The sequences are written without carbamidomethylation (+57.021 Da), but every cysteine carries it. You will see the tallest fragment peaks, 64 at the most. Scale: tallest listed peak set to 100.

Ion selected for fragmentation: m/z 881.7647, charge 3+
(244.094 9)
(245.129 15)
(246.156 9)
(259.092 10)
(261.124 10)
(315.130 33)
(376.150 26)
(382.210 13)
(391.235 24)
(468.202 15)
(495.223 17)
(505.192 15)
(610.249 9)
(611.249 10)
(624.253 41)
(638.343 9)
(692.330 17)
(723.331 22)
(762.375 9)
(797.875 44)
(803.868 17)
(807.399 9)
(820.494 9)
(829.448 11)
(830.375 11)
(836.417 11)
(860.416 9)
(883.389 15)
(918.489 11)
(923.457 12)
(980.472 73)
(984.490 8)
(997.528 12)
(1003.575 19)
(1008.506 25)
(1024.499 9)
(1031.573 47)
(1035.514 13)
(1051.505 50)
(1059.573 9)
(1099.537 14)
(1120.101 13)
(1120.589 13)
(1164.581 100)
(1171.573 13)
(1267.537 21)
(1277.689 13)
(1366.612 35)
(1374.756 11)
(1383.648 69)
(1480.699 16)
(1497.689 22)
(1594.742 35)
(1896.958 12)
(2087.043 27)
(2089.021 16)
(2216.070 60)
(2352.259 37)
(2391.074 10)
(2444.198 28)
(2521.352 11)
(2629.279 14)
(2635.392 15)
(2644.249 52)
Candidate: AQDIEAGDGTTSVVIIAGSLLDSCTK and a sodium ion in place of a proton (+21.982 Da), position not fixed by the fragments (fairly confident)
Protein match: T-complex protein 1 subunit delta (Cct4, P80315)
Location: 97-122
Measured neutral mass: 2642.272 Da
Peaks accounted for: QD internal at 244.094, b3 at 315.130, y4 at 495.223, y5 at 610.249, y6 at 723.331, y7 at 836.417, y8 at 923.457, y9 at 980.472, y20^2 at 1008.506, y21-17^2 at 1035.514, y10 at 1051.505, y22-18^2 at 1099.537, y11 at 1164.581, b13 at 1267.537, y12 at 1277.689, b14 at 1366.612, y21 at 2087.043, y22 at 2216.070, y24 at 2444.198

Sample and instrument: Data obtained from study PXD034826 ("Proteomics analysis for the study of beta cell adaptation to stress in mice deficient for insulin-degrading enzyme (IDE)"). Sample: Mus musculus. The sample: strain: NOD; material: pancreatic islets. Cleavage enzyme: trypsin. These spectra were measured on timsTOF. Multiply charged fragments may be listed at their singly charged m/z, since the data were charge-deconvoluted.